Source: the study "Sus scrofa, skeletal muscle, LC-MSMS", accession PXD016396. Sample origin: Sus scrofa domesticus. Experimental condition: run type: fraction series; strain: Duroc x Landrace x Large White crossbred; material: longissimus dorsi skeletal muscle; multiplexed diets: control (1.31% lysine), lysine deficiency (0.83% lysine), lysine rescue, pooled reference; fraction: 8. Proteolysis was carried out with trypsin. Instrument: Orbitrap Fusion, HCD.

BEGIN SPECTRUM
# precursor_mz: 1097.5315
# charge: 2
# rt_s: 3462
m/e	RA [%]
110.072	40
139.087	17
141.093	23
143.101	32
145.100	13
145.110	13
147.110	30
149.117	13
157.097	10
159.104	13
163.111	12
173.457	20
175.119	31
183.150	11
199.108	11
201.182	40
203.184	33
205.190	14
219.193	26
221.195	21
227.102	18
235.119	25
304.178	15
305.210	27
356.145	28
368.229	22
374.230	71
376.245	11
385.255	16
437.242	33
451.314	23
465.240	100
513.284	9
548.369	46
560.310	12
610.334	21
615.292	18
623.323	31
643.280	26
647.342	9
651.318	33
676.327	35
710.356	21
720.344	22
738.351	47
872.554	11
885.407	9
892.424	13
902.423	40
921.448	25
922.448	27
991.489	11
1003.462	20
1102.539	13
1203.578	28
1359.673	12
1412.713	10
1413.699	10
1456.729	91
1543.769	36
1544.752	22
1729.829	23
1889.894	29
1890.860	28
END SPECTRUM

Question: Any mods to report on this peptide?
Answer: Affirmative: an iTRAQ 8-plex tag on the N-terminus, carbamidomethylation on C1 and carbamidomethylation on C13.

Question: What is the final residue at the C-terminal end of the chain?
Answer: Arginine [R].

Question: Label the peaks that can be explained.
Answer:
175.12,y1 +R
385.26,y3 +PI
676.33,y5 +MC(+57.02)
902.42,y7 +PE
1003.46,y8 +T
1102.54,y9 +V
1203.58,y10 +T
1359.67,y12 +GV
1456.73,y13 +P
1543.77,y14 +S
1729.83,y15 +W
465.24,b1 +(+304.21)-C(+57.02)
651.32,b2 +W
738.35,b3 +S
892.42,b5 +PG
991.49,b6 +V
368.23,y3-NH3
885.41,y7-NH3
720.34,b3-H2O
437.24,a1
623.32,a2
710.36,a3
157.10,int. GV
199.11,int. TP
227.10,int. PE
305.21,cleaved tag

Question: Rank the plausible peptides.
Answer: (+304.21)-C(+57.02)WSPGVTVTPEMC(+57.02)PIR (high)

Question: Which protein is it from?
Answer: Fibrillin-1 (FBN1, Q9TV36), residues 365 to 380; number of other genes with the same peptide: 8.

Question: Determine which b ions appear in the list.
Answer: b1, b2, b3, b5 and b6.

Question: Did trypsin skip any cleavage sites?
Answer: No site was missed.